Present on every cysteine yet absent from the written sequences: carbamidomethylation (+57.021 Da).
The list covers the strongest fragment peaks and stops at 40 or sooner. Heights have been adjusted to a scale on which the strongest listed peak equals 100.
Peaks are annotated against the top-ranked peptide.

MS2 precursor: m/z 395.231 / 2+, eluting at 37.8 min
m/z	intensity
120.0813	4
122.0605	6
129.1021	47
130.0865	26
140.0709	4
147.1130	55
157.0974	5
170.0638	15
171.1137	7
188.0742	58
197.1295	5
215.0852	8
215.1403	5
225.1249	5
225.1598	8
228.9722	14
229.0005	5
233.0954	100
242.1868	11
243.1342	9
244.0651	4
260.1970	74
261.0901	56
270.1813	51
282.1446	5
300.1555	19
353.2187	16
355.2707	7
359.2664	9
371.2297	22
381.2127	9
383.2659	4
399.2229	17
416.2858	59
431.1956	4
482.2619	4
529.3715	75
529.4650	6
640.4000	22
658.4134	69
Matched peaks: 147.1130 (y1) | 260.1970 (y2) | 359.2664 (y3) | 416.2858 (y4) | 529.3715 (y5) | 658.4134 (y6) | 261.0901 (b2) | 431.1956 (b4) | 129.1021 (y1-H2O) | 130.0865 (y1-NH3) | 242.1868 (y2-H2O) | 640.4000 (y6-H2O) | 233.0954 (a2) | 157.0974 (internal GV) | 171.1137 (internal IG) | 215.1403 (internal EI-CO) | 225.1249 (internal EI-H2O) | 243.1342 (internal EI) | 270.1813 (internal IGV) | 282.1446 (internal EIG-H2O) | 300.1555 (internal EIG) | 383.2659 (internal IGVL) | 399.2229 (internal EIGV)
Peptide call: MEIGVLK, 99%
Modified residues: none; Chemical formula: C35H64N8O10S; Theoretical neutral mass: 788.4466 Da; Bonds covered: 6 of 6; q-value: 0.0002; Neutral mass: 788.447 Da

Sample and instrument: Sample details: organism: Metallosphaera javensis; material: whole cells; treatment: none (host monoculture). Protein digestion was performed with trypsin. Spectra from Orbitrap Exploris 480, fragmentation method HCD.